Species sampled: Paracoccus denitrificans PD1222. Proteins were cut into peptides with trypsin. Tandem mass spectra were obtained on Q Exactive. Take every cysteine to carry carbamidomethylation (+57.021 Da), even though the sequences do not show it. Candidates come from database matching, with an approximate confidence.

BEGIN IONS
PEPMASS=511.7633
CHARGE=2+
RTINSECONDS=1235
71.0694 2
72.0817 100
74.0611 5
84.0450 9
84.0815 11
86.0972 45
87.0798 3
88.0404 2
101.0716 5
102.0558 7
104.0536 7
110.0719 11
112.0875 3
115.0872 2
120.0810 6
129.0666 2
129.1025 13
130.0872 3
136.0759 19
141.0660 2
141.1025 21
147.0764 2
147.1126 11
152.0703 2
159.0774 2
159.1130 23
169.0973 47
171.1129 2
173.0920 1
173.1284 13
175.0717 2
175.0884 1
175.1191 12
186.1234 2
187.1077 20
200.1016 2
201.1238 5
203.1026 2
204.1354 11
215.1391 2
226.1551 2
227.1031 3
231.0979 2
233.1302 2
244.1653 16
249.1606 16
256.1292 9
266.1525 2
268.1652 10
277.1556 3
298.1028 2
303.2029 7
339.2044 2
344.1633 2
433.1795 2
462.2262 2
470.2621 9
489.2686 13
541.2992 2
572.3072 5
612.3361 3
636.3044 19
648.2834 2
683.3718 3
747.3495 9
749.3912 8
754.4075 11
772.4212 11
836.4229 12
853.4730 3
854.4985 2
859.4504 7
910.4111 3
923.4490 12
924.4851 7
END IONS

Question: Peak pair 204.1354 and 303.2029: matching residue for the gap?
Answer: The interval measures 99.0675 and matches valine (V), residue mass 99.0684.

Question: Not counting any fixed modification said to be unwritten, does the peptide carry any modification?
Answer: Modified: yes (oxidation on M5).

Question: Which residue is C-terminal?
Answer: Lysine (K).

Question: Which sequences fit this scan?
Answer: VSSLM[+15.9949]GEVGK
Match confidence: 99%

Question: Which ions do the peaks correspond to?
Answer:
72.08,immonium V
84.05,immonium E-H2O
84.08,immonium K-NH3
86.10,immonium L/I
102.06,immonium E
104.05,immonium M
129.10,y1-H2O
130.09,y1-NH3
147.08,internal SS-CO
147.11,y1
159.11,a2
169.10,b2-H2O
173.13,internal SL-CO
175.07,internal SS
186.12,y2-H2O
187.11,b2
201.12,internal SL
204.14,y2
256.13,b3-H2O
303.20,y3
433.18,internal M[+15.9949]GEV
462.23,y9++
470.26,b5-CH4SO
489.27,y5
572.31,y6-CH4SO
636.30,y6
749.39,y7
772.42,y8-CH4SO
836.42,y8
859.45,y9-CH4SO
923.45,y9

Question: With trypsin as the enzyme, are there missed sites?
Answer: None.

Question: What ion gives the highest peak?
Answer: m/z 72.0817 corresponds to immonium V, i.e. the immonium ion of valine.